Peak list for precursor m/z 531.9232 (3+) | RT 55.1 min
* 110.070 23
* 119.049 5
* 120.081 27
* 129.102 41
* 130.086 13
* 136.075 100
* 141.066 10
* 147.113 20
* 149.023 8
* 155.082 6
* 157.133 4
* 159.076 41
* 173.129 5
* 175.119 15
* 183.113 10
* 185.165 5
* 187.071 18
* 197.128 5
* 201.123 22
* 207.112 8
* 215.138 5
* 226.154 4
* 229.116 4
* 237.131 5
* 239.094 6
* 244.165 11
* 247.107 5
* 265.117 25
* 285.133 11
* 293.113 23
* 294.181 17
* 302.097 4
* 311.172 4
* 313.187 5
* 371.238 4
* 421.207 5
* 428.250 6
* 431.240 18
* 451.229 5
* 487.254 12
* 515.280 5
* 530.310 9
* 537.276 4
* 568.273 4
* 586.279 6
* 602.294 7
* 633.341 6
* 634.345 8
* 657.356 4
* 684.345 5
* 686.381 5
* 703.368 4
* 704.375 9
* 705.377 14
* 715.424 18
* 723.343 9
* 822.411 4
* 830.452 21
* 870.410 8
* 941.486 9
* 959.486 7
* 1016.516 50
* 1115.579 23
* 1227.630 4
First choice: DAYEVGEDGKVHFK - 0.99
Modified residues: none
Chemical formula: C71H104N18O24
Theoretical neutral mass: 1592.7471 Da
Explained intensity: 67%
Fragment matches:
* 110.070 23 imm H
* 119.049 5 unassigned
* 120.081 27 imm F
* 129.102 41 y1-H2O
* 130.086 13 y1-NH3
* 136.075 100 imm Y
* 141.066 10 unassigned
* 147.113 20 y1
* 149.023 8 unassigned
* 155.082 6 unassigned
* 157.133 4 unassigned
* 159.076 41 a2
* 173.129 5 unassigned
* 175.119 15 unassigned
* 183.113 10 unassigned
* 185.165 5 unassigned
* 187.071 18 b2
* 197.128 5 unassigned
* 201.123 22 internal-EV-CO
* 207.112 8 unassigned
* 215.138 5 unassigned
* 226.154 4 unassigned
* 229.116 4 internal-EV
* 237.131 5 unassigned
* 239.094 6 unassigned
* 244.165 11 unassigned
* 247.107 5 unassigned
* 265.117 25 internal-YE-CO
* 285.133 11 internal-HF
* 293.113 23 internal-YE
* 294.181 17 y2
* 302.097 4 internal-GED
* 311.172 4 unassigned
* 313.187 5 unassigned
* 371.238 4 unassigned
* 421.207 5 unassigned
* 428.250 6 unassigned
* 431.240 18 y3
* 451.229 5 unassigned
* 487.254 12 unassigned
* 515.280 5 unassigned
* 530.310 9 y4
* 537.276 4 unassigned
* 568.273 4 unassigned
* 586.279 6 unassigned
* 602.294 7 unassigned
* 633.341 6 unassigned
* 634.345 8 unassigned
* 657.356 4 unassigned
* 684.345 5 unassigned
* 686.381 5 unassigned
* 703.368 4 unassigned
* 704.375 9 unassigned
* 705.377 14 unassigned
* 715.424 18 y6
* 723.343 9 unassigned
* 822.411 4 unassigned
* 830.452 21 y7
* 870.410 8 unassigned
* 941.486 9 y8-H2O
* 959.486 7 y8
* 1016.516 50 y9
* 1115.579 23 y10
* 1227.630 4 unassigned

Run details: The sample analysed here came from Schistosoma mansoni. Adult worms perfused from mice at 45 days, fixed in RNAlater, microdissected; sonicated, RapiGest denaturation, reduction/alkylation, trypsin digestion; nano-LC-MS/MS DDA on Q Exactive HF, Orbitrap Fusion (CID/HCD) or Q Exactive (geLC). Experimental condition: material: male posterior third (back end); time: adult, 45 days after mouse infection; sex: male. Cleaved with trypsin.